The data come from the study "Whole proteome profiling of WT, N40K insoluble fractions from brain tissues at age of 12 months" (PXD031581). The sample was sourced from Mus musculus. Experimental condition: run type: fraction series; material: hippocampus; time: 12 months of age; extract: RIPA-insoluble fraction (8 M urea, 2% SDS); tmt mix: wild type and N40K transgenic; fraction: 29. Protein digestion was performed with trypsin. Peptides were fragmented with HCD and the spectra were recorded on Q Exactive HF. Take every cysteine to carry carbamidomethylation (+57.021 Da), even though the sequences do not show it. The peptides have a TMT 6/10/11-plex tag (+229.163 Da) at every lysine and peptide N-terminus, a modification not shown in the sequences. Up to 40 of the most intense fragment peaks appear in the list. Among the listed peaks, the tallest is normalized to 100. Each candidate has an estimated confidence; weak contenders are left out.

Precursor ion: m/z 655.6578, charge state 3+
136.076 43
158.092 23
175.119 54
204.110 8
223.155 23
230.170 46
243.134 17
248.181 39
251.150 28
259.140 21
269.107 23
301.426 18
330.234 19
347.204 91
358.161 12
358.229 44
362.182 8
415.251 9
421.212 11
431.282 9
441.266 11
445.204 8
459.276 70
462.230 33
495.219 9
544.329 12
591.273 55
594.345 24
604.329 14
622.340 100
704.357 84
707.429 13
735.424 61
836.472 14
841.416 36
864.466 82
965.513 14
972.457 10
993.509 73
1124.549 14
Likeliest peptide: QTYLEEMHLEDATR
Reliability: confident, 99%
Modified residues: only the fixed ones
Formula: C81[13C]4H134N21[15N]O29S
Error: +0.2 ppm
Cleavages seen: 12 of 13
Protein match: Rho guanine nucleotide exchange factor 33 (Arhgef33, Q8BW86)
Location: 783-796
Taxon: Mus musculus
Precursor neutral mass: 1963.952 Da
What each peak is: 622.34 (b3) | 347.20 (y3) | 704.36 (y6) | 864.47 (b5) | 993.51 (b6) | 459.28 (b2) | 735.42 (b4) | 591.27 (y5) | 175.12 (y1) | 230.17 (whole tag) | 358.23 (b1) | 136.08 (Imm-Y) | 841.42 (y7) | 462.23 (y4) | 251.15 (internal-HL) | 594.35 (a3) | 223.16 (internal-HL-CO) | 158.09 (y1-NH3) | 269.11 (internal-MH) | 259.14 (y2-NH3) | 330.23 (a1) | 243.13 (internal-LE) | 1124.55 (b7) | 965.51 (a6) | 836.47 (a5) | 604.33 (b3-H2O) | 707.43 (a4) | 358.16 (internal-LED) | 421.21 (y7^2) | 441.27 (b2-H2O) | 972.46 (y8) | 495.22 (internal-HLED) | 431.28 (a2) | 445.20 (y4-NH3)